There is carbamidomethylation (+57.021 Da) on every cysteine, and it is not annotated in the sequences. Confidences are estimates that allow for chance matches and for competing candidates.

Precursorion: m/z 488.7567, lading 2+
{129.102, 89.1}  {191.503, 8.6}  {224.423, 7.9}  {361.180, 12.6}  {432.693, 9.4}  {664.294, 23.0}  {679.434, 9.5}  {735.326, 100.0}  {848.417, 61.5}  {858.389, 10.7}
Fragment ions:
- 361.18: y3 +EGR
- 664.29: y6 +STD
- 735.33: y7 +A
- 848.42: y8 +L
Sequence: KLASTDEGR
P(correct): 0.99
PTMs: none
Molecular formula: C39H69N13O16
Calculated mass: 975.4985 Da
Precursor mass error: +0.3 ppm
Observed mass: 975.499 Da

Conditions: Species listed for the study: Ramazzottius varieornatus and Hypsibius exemplaris. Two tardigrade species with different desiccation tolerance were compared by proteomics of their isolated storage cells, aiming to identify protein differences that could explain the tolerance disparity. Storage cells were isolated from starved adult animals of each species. Experimental condition: material: storage cells; treatment: starved 48 h. Proteolysis: trypsin. Instrument used: Orbitrap Exploris 480. Fragmentation used: HCD.